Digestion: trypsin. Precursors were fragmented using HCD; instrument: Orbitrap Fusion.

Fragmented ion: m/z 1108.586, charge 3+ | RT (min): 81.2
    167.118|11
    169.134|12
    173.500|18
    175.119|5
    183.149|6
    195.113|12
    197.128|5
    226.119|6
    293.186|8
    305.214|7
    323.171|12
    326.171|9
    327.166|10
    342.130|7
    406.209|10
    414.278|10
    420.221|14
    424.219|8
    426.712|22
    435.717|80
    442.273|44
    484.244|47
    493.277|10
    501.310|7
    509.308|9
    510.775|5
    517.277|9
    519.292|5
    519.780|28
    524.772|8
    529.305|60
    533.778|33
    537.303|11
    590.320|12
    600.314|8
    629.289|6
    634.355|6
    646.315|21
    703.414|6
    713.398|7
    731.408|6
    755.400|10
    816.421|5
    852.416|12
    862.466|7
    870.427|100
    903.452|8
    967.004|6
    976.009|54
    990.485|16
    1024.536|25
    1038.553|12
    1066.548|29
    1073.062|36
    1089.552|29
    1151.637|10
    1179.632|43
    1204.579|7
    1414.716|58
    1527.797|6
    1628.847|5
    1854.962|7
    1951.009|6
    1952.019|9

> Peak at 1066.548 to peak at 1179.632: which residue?
The gap amounts to 113.084; the matching residue is leucine or isoleucine (L/I) at residue mass 113.084.

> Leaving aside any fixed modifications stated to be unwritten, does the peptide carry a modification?
Yes. On the peptide: a TMTpro tag on the N-terminus.

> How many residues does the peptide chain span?
Length: 29 residues.

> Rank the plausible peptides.
(+304.21)-HSPEDPVLPPPPQTLPLDVSSGLPESGTR
Match confidence: 0.99

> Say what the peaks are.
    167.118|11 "int. PP-28"
    169.134|12 "int. PV-28"
    173.500|18 "?"
    175.119|5 "y1"
    183.149|6 "?"
    195.113|12 "int. PP"
    197.128|5 "int. PV"
    226.119|6 "int. PQ"
    293.186|8 "?"
    305.214|7 "tag ion"
    323.171|12 "int. PPQ"
    326.171|9 "int. PLD"
    327.166|10 "int. PQT"
    342.130|7 "int. PED"
    406.209|10 "?"
    414.278|10 "a1"
    420.221|14 "y4"
    424.219|8 "int. PPQT"
    426.712|22 "b5-18^2"
    435.717|80 "b5^2"
    442.273|44 "b1"
    484.244|47 "b6^2"
    493.277|10 "?"
    501.310|7 "a2"
    509.308|9 "?"
    510.775|5 "?"
    517.277|9 "int. PPPPQ"
    519.292|5 "?"
    519.780|28 "?"
    524.772|8 "b7-18^2"
    529.305|60 "b2"
    533.778|33 "b7^2"
    537.303|11 "int. PPQTL"
    590.320|12 "b8^2"
    600.314|8 "?"
    629.289|6 "y6-17"
    634.355|6 "int. PPPQTL"
    646.315|21 "y6"
    703.414|6 "?"
    713.398|7 "?"
    731.408|6 "?"
    755.400|10 "b4"
    816.421|5 "y8"
    852.416|12 "b5-18"
    862.466|7 "?"
    870.427|100 "b5"
    903.452|8 "y9"
    967.004|6 "y19-18^2"
    976.009|54 "y19^2"
    990.485|16 "y10"
    1024.536|25 "y20^2"
    1038.553|12 "a7"
    1066.548|29 "b7"
    1073.062|36 "y21^2"
    1089.552|29 "y11"
    1151.637|10 "a8"
    1179.632|43 "b8"
    1204.579|7 "y12"
    1414.716|58 "y14"
    1527.797|6 "y15"
    1628.847|5 "y16"
    1854.962|7 "?"
    1951.009|6 "y19"
    1952.019|9 "y19 M+1"

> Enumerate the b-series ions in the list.
b1, b2, b4, b5, b6, b7 and b8.

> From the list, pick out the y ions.
y1, y4, y6, y8, y9, y10, y11, y12, y14, y15, y16, y19, y20 and y21.

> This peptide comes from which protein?
Phosphatidylinositol 4,5-bisphosphate 5-phosphatase A (Inpp5j, Q9JMC1), residues 291 to 319.